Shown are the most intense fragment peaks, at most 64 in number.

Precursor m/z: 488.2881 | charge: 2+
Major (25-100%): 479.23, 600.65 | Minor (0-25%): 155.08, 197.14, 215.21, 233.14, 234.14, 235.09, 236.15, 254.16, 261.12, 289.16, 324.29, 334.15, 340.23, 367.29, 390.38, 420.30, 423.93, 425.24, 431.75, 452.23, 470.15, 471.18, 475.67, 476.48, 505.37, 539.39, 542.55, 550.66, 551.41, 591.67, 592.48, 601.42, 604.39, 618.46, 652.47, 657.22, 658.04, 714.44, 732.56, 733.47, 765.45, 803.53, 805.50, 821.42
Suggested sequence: EIDIDK(+8)VK(+8) 0.99
Modifications: a heavy SILAC label on K6 and a heavy SILAC label on K8 | Elemental formula: C30[13C]12H74N6[15N]4O15 | Theoretical neutral mass: 974.5619 Da | Error: -0.3 ppm | Intensity explained: 48% | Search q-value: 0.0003 | From protein: Octanoyltransferase LipM (lipM, A0A0H3K8B7) | Position in protein: 59-66 | Neutral mass: 974.562 Da
Fragment annotation:
215.21  a2
254.16  y2
423.93  y7 2+
479.23  parent-H2O 2+
505.37  y4
618.46  y5
733.47  y6
821.42  b7

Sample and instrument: Material from Staphylococcus aureus subsp. aureus str. Newman was analysed. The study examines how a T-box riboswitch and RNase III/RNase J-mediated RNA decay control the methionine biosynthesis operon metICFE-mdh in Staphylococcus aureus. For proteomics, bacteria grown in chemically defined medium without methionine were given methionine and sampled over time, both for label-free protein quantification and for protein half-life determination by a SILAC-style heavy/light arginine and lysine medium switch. Conditions of this sample: strain: Newman; material: cells; medium: chemically defined medium without methionine; treatment: methionine addition after methionine deprivation; dose: 10 mM methionine. Proteolysis: trypsin. Fragment m/z values are accurate only to about 0.5.